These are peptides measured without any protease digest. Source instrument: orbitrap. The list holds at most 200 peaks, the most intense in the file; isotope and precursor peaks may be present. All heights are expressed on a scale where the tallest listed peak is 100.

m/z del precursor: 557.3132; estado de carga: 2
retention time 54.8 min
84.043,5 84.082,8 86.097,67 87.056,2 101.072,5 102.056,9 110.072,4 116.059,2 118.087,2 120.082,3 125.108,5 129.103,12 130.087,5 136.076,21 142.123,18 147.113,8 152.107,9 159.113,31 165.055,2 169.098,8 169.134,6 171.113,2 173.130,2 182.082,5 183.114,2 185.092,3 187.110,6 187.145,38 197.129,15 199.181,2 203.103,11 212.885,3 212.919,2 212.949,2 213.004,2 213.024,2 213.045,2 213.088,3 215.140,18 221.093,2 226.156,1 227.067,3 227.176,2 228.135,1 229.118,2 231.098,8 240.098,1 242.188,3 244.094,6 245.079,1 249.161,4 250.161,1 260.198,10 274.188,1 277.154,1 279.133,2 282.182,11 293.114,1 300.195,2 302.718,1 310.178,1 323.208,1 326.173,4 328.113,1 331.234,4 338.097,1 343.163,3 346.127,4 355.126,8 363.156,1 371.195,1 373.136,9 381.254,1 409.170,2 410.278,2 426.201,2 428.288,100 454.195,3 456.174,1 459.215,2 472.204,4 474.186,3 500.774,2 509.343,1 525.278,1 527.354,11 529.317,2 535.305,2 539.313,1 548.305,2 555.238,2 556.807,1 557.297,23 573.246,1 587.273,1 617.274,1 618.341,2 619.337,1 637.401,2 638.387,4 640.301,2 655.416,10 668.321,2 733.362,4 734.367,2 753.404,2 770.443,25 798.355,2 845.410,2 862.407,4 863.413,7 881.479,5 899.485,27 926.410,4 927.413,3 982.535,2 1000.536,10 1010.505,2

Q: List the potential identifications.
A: LTEDQVPALK (secure)

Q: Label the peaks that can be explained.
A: 428.288 -> y4, 86.097 -> L/I immonium, 187.145 -> a2, 899.485 -> y8, 770.443 -> y7, 215.140 -> b2, 197.129 -> b2-H2O, 129.103 -> y1-H2O, 527.354 -> y5, 203.103 -> internal TE-CO, 282.182 -> internal PAL, 260.198 -> y2, 655.416 -> y6, 1000.536 -> y9, 373.136 -> internal EDQ, 102.056 -> E immonium, 355.126 -> internal EDQ-H2O, 231.098 -> internal TE, 84.082 -> K-NH3 immonium, 169.098 -> internal PA, 147.113 -> y1, 244.094 -> internal DQ, 130.087 -> y1-NH3, 84.043 -> E-H2O immonium, 881.479 -> y8-H2O, 101.072 -> Q immonium, 331.234 -> y3, 638.387 -> y6-NH3, 326.173 -> b3-H2O, 346.127 -> internal TED, 472.204 -> internal EDQV, 343.163 -> internal DQV, 213.088 -> internal TE-H2O, 227.067 -> internal ED-H2O, 474.186 -> internal TEDQ, 242.188 -> y2-H2O, 500.774 -> y9(2+), 410.278 -> y4-H2O, 668.321 -> b6-H2O, 459.215 -> b4, 548.305 -> precursor-H2O(2+), 228.135 -> internal QV, 587.273 -> b5, 328.113 -> internal TED-H2O, 245.079 -> internal ED

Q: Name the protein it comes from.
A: Microtubule-associated protein 4 (MAP4, P27816), residues 544 to 553.

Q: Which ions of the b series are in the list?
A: b2, b4 and b5.

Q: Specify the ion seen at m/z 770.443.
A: The peak at m/z 770.443 is y7: the last 7 residues (DQVPALK), charge 1+.

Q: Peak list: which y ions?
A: y1, y2, y3, y4, y5, y6, y7, y8 and y9.